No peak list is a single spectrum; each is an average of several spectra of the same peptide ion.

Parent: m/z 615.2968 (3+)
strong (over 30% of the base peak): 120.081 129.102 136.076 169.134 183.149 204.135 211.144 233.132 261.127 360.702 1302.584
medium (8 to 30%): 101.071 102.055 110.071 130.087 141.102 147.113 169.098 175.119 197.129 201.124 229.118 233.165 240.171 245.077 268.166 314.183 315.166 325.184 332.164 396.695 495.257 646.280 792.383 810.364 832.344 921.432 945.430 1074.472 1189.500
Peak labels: 147.11: y1 +K; 204.14: y2 +G; 495.26: y4 +YQ; 810.36: y7 +ADE; 1189.50: y10 +D[Cation:Na]EI; 1302.58: y11 +L; 261.13: b2 +M[Oxidation]I; 332.16: b3 +A; 921.43: b8; 129.10: y1-H2O; 130.09: y1-NH3; 314.18: y3-H2O; 315.17: y3-NH3; 197.13: b2-CH4SO; 268.17: b3-CH4SO; 233.13: a2; 141.10: int(AP-CO); 169.10: int(AP); 183.15: int(PI-CO); 211.14: int(PI); 245.08: int(DE); 101.07: immonium Q; 102.06: immonium E; 136.08: immonium Y
Rank 1: M[Oxidation]IAPILDEIADEYQGK plus a sodium ion in place of a proton (+21.982 Da), site not determined [99%]
Source protein: Thioredoxin 1 (trxA, P0AA25)

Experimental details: Taxonomy: Escherichia coli. The technique used to fragment the peptides was HCD.